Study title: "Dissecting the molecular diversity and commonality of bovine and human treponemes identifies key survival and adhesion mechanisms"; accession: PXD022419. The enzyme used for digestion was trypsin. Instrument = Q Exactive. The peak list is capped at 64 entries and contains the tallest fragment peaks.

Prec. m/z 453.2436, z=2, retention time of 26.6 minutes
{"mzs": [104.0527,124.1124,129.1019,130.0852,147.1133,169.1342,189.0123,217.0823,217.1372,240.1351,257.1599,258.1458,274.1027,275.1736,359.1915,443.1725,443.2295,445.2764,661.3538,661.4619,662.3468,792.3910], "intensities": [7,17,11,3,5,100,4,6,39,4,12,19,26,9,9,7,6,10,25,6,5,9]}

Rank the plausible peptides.
LMSEGIQK
How sure: very strong
Alternatives: n/a

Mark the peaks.
147.1133 -> y1; 275.1736 -> y2; 445.2764 -> y4; 661.3538 -> y6; 792.3910 -> y7; 129.1019 -> y1-H2O; 130.0852 -> y1-NH3; 257.1599 -> y2-H2O; 258.1458 -> y2-NH3; 217.1372 -> a2; 274.1027 -> internal SEG; 104.0527 -> Imm-M